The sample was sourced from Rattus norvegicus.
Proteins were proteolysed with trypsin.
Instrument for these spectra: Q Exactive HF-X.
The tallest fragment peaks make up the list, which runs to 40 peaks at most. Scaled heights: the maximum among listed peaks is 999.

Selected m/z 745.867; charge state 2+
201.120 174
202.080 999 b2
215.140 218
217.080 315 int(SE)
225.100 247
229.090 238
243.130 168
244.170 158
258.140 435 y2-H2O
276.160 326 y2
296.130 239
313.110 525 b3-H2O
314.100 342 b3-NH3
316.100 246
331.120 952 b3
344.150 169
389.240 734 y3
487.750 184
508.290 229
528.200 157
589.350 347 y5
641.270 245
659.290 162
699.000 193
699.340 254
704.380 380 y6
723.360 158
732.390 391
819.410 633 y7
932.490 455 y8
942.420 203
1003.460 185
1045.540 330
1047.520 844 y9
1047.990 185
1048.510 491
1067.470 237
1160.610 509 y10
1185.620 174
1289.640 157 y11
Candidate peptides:
1) NSELDLDDSILEK 99%
PTMs: none; Formula: C62H103N15O27; Calculated mass: 1489.7148 Da; Share of listed intensity explained: 59%; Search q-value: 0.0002; Protein: DUF155 domain-containing protein (Rmnd1, Q1W176); Residues: 291-303; Organism: Rattus norvegicus; Precursor neutral mass: 1489.719 Da; Cleavage: one end was not made by the enzyme